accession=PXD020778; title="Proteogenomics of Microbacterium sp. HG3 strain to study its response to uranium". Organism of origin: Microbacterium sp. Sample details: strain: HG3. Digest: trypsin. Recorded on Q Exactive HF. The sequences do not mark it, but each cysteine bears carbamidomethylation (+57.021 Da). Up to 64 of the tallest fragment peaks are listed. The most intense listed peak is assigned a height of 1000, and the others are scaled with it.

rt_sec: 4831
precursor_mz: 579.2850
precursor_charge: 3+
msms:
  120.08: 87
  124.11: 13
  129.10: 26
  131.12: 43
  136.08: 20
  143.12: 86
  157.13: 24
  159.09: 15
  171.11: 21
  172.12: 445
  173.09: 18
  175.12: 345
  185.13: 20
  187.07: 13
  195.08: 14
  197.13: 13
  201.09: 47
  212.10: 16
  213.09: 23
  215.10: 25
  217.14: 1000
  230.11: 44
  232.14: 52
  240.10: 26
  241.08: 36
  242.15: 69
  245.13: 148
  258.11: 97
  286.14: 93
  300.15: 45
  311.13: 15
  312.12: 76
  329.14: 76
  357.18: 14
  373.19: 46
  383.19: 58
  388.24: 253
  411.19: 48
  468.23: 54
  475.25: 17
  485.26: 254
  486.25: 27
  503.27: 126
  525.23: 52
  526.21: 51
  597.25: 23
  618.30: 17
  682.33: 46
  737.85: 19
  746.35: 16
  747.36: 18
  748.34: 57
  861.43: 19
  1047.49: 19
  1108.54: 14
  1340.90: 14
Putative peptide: MLQEAVDALFDN[+0.9840]GRR (prob. 99%)
PTMs: deamidation on N12
Calculated mass: 1734.8359 Da
Precursor mass error: -1.6 ppm
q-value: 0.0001
Measured neutral mass: 1734.833 Da
Residues whose order the peaks leave open: M1-L2, E4-D7, A8-D11, G13-R14
Identified fragments:
175.12 y1
388.24 y3
503.27 y4
475.25 y8^2+
682.33 y12^2+
746.35 y13^2+
245.13 b2
373.19 b3
485.26 y4-H2O
747.36 y6-H2O
748.34 y6-NH3
861.43 y7-NH3
1047.49 y9-NH3
737.85 y13-NH3^2+
217.14 a2
143.12 internal AV-CO
157.13 internal AL-CO
171.11 internal AV
173.09 internal EA-CO
185.13 internal AL
187.07 internal DA
201.09 internal EA
215.10 internal VD
230.11 internal QE-CO
240.10 internal QE-H2O
242.15 internal LQ
258.11 internal QE
286.14 internal AVD
300.15 internal EAV
311.13 internal QEA-H2O
329.14 internal QEA
357.18 internal AVDA
120.08 F immonium